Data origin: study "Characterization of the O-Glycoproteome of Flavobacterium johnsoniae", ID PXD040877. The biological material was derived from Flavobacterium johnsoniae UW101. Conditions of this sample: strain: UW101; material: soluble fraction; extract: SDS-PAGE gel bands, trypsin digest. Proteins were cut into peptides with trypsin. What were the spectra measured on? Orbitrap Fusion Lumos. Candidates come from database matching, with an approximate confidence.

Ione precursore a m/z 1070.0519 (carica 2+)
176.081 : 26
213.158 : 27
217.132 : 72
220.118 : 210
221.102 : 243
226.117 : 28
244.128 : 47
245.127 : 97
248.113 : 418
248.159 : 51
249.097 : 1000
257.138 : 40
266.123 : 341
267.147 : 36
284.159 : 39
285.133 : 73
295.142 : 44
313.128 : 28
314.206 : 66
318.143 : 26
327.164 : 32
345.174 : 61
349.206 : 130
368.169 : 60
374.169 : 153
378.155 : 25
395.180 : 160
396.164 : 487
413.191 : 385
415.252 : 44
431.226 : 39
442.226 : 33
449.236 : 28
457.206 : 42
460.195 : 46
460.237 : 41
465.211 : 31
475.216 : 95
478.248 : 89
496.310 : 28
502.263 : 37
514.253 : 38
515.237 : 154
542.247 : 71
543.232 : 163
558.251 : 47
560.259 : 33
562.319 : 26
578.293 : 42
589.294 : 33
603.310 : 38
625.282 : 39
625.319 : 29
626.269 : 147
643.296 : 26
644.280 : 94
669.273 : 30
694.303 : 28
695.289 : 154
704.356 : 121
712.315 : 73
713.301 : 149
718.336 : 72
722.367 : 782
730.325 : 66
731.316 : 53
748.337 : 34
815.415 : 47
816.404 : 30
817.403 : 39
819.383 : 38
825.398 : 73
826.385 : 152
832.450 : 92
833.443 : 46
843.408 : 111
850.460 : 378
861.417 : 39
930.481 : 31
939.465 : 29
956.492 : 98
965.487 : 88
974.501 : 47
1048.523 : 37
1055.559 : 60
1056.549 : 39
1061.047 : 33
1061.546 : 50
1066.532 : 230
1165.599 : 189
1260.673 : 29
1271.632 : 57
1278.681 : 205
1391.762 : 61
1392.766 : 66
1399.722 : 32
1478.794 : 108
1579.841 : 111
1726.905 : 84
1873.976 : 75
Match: QHFFTSILVTDKPFETTK
ID confidence: 99%
Could also be: n/a
Modified residues: none; Calculated monoisotopic mass: 2138.1048 Da; Precursor mass error: -7.3 ppm; Share of listed intensity explained: 77%; Bond coverage: 15 of 17; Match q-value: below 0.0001; Source protein: Membrane protein insertase YidC (yidC, A5FHA5); Location: 277-294; Taxon: Flavobacterium johnsoniae; Order taken from the database: Q1-H2, T17-K18
Labelled peaks:
- LV internal, 213.158
- PF-CO internal, 217.132
- DK internal, 244.128
- PF internal, 245.127
- b2-H2O+, 248.113
- y2+, 248.159
- b2-NH3+, 249.097
- HF-CO internal, 257.138
- b2+, 266.123
- FF-CO internal, 267.147
- HF internal, 285.133
- FF internal, 295.142
- SIL internal, 314.206
- TDK-H2O internal, 327.164
- TDK internal, 345.174
- y3+, 349.206
- PFE internal, 374.169
- b3-H2O+, 395.180
- b3-NH3+, 396.164
- b3+, 413.191
- TSIL internal, 415.252
- TDKP internal, 442.226
- FTSI internal, 449.236
- y4-H2O+, 460.237
- PFET internal, 475.216
- y4+, 478.248
- KPFE internal, 502.263
- b4-H2O+, 542.247
- b4-NH3+, 543.232
- b4+, 560.259
- y5+, 625.319
- b5-H2O+, 643.296
- b5-NH3+, 644.280
- y6-H2O+, 704.356
- y6+, 722.367
- b6-H2O+, 730.325
- b6-NH3+, 731.316
- b6+, 748.337
- y7-H2O+, 832.450
- y7-NH3+, 833.443
- b7-H2O+, 843.408
- y7+, 850.460
- b7+, 861.417
- b8-H2O+, 956.492
- y8+, 965.487
- b8+, 974.501
- y9-H2O+, 1048.523
- b9-H2O+, 1055.559
- b9-NH3+, 1056.549
- prec-H2O++, 1061.047
- prec-NH3++, 1061.546
- y9+, 1066.532
- y10+, 1165.599
- y11-H2O+, 1260.673
- b11-H2O+, 1271.632
- y11+, 1278.681
- y12+, 1391.762
- y12+ iso1, 1392.766
- b12-H2O+, 1399.722
- y13+, 1478.794
- y14+, 1579.841
- y15+, 1726.905
- y16+, 1873.976